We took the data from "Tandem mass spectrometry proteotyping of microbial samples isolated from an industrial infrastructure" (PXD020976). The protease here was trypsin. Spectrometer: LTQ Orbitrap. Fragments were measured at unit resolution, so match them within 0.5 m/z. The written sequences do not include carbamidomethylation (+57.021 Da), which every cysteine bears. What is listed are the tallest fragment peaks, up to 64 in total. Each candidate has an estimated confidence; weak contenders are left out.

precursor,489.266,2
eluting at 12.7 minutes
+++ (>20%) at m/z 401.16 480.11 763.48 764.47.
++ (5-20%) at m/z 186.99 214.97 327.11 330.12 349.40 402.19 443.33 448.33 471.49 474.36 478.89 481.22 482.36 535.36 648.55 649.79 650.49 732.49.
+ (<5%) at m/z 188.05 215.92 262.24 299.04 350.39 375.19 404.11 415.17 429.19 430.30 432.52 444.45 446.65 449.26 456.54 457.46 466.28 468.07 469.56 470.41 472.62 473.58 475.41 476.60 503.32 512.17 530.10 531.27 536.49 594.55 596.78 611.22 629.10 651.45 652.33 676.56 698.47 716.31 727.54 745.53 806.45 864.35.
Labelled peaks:
* 262.24 = y2 +SR
* 349.40 = y3 +S
* 448.33 = y4 +V
* 535.36 = y5 +S
* 648.55 = y6 +L
* 763.48 = y7 +D
* 214.97 = b2 +TI
* 330.12 = b3 +D
* 443.33 = b4 +L
* 716.31 = b7 +SVS
* 745.53 = y7-H2O
* 698.47 = b7-H2O
* 186.99 = a2
* 480.11 = precursor-H2O++
* 350.39 = y3 13C
* 444.45 = b4 13C
* 449.26 = y4 13C
* 536.49 = y5 13C
* 764.47 = y7 13C
Potential peptides:
#1 TIDLSVSSR (0.99)
Mods: none; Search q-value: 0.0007; Neutral mass: 976.517 Da